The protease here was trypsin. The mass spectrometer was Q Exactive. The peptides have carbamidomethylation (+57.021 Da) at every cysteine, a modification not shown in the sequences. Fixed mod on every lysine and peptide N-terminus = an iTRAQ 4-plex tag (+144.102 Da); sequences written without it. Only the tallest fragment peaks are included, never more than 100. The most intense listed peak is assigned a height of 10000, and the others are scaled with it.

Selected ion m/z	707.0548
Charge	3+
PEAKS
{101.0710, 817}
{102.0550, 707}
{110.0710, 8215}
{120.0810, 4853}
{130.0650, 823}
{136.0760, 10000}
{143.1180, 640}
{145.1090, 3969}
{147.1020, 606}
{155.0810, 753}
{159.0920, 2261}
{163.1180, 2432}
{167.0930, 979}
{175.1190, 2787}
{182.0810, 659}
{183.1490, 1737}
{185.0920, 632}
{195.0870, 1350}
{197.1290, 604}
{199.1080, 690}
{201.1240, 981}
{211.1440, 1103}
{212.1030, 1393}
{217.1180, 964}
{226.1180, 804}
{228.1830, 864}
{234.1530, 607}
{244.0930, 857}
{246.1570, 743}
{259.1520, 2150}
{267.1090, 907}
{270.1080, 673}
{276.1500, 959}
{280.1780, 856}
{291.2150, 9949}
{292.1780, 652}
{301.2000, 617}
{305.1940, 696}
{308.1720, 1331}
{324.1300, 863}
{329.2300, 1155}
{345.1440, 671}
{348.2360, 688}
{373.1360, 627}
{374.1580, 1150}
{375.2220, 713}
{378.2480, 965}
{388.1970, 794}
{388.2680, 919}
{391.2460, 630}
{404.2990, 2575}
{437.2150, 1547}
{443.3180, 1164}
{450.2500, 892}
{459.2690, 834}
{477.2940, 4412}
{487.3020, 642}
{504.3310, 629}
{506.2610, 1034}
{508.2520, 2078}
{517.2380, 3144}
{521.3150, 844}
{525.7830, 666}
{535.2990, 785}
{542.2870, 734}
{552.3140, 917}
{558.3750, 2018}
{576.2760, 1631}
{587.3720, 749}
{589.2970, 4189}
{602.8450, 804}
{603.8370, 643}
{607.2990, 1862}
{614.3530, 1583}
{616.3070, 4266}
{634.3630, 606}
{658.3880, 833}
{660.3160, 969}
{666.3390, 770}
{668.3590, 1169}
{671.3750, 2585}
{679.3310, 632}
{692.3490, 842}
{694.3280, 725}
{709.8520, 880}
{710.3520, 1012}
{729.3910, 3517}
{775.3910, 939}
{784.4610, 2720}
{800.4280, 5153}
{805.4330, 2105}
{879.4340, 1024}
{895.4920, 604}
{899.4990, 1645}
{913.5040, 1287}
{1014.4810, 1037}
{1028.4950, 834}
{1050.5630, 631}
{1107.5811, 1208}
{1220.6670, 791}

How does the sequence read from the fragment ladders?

Neutral precursor mass: 2118.143 Da, from m/z 707.0548 at charge 3+.

For the y series, read from the C-terminus and start from water plus a proton (19.018):
y1 291.2150: +272.1972 = K(+144.10)
y2 477.2940: +186.0790 = W
y3 614.3530: +137.0590 = H
y4 671.3750: +57.0220 = G
y5 784.4610: +113.0860 = L/I
y6 913.5040: +129.0430 = E
y7 1050.5630: +137.0590 = H
y8 1107.5811: +57.0181 = G
y9 1220.6670: +113.0859 = L/I
From the last y ion to the whole peptide (MH+): 898.48 = a stretch of undetermined residues

b ladder, read from the N-terminal end, beginning with a proton (1.007):
b1 259.1520: +258.1447 = N with the terminal +144.10
b2 388.1970: +129.0450 = E
b3 517.2380: +129.0410 = E
b4 616.3070: +99.0690 = V
b5 729.3910: +113.0840 = L/I
b6 800.4280: +71.0370 = A
b7 899.4990: +99.0710 = V

Matched peptide: NEEVLAVLGHELGHWK. Calculated mass: 2118.147 Da. Caveat: nothing in these steps tells L from I.

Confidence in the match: 99%
Labelled peaks: [(102.0550, "Imm-E"), (110.0710, "Imm-H"), (145.1090, "tag ion"), (159.0920, "Imm-W"), (259.1520, "b1"), (291.2150, "y1"), (308.1720, "int LGH"), (324.1300, "int GHE"), (388.1970, "b2"), (437.2150, "int LGHE"), (477.2940, "y2"), (517.2380, "b3"), (525.7830, "y7(2+)"), (603.8370, "b10(2+)"), (614.3530, "y3"), (616.3070, "b4"), (668.3590, "b11(2+)"), (671.3750, "y4"), (729.3910, "b5"), (784.4610, "y5"), (800.4280, "b6"), (895.4920, "y6-H2O"), (899.4990, "b7"), (913.5040, "y6"), (1050.5630, "y7"), (1107.5811, "y8"), (1220.6670, "y9")]